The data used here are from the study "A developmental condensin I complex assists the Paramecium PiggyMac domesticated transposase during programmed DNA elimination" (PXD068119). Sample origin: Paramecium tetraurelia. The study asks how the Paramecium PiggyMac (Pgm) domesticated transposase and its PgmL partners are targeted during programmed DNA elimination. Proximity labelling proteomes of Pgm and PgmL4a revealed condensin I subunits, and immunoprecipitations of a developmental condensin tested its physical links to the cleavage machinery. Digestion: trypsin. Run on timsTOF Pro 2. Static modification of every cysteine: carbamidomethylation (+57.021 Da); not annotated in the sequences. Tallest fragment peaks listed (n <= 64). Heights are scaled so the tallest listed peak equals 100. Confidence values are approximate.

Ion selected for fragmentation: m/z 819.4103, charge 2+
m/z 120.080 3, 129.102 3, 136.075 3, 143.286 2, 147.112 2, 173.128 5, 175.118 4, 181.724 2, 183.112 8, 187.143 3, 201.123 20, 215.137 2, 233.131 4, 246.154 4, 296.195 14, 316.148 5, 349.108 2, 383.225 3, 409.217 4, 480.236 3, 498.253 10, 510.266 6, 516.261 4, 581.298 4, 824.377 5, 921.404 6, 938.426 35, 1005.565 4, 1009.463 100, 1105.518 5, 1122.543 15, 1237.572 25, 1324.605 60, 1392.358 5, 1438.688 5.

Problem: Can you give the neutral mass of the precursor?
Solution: (m/z − 1.00728) × 2 = 1636.806 Da.

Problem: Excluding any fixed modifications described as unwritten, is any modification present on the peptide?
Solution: No, nothing to report.

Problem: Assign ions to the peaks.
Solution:
y1: 175.118
y2: 246.154
y3: 409.217
y4: 510.266
y5: 581.298
y7: 824.377
y8: 938.426
y9: 1009.463
y10: 1122.543
y11: 1237.572
y12: 1324.605
b2: 201.123
b5: 516.261
y8-NH3: 921.404
y10-NH3: 1105.518
b2-H2O: 183.112
b3-H2O: 296.195
b4-H2O: 383.225
b5-H2O: 498.253
a2: 173.128
internal TI-CO: 187.143
internal TI: 215.137
internal ISD: 316.148
imm. Y: 136.075

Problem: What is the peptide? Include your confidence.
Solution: VTISDIANNEATYAR, probability 0.99

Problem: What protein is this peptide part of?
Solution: Trichocyst matrix protein (GSPATT00009875001, A0CS36), residues 124 to 138; it is shared, with other genes numbering 2.